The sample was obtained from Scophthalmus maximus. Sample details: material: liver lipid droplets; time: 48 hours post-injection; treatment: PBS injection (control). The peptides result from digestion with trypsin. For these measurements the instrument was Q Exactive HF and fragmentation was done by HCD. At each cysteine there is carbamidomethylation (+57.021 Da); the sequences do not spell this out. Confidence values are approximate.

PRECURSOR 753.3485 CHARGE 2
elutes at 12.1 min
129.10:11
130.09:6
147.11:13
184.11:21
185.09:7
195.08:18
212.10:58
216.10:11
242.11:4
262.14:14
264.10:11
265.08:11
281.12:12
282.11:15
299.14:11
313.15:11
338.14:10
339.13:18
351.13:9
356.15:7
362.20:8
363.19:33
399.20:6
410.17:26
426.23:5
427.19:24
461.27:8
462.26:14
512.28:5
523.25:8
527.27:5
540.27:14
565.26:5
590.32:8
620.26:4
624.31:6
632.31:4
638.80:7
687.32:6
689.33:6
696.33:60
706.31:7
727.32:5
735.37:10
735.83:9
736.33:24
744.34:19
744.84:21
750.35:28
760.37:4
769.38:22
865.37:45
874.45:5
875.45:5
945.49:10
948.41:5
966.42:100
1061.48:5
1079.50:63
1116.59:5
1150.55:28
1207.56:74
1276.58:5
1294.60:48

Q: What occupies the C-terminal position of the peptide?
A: Residue: lysine (K).

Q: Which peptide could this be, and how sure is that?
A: NPSGALTDCQVTDK (prob. 99%)

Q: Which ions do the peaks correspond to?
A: y8 = 966.42, y11 = 1207.56, y9 = 1079.50, y13 2+ = 696.33, b2 = 212.10, y12 = 1294.60, y7 = 865.37, y3 = 363.19, y6 = 750.35, y10 = 1150.55, b5-NH3 = 410.17, b5 = 427.19, precursor-NH3 2+ = 744.84, a2 = 184.11, precursor-H2O 2+ = 744.34, b2-NH3 = 195.08, b4-NH3 = 339.13, b3-NH3 = 282.11, y4 = 462.26, y2 = 262.14, y1 = 147.11, b3-H2O = 281.12, b3 = 299.14, int. SGA = 216.10, int. PSGA = 313.15, y1-H2O = 129.10, b4-H2O = 338.14, b6-NH3 = 523.25, y5 = 590.32, b4 = 356.15, int. PS = 185.09, y12-H2O 2+ = 638.80, a5 = 399.20, y13-H2O 2+ = 687.32, b7-NH3 = 624.31, y1-NH3 = 130.09, int. PSGAL = 426.23, y12-H2O = 1276.58, y8-H2O = 948.41, int. PSG = 242.11

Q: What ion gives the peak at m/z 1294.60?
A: The peak at m/z 1294.60 is assigned to y12, which represents the last 12 residues (SGALTDCQVTDK), charge 1+.

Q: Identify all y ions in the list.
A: y1, y2, y3, y4, y5, y6, y7, y8, y9, y10, y11, y12 and y13.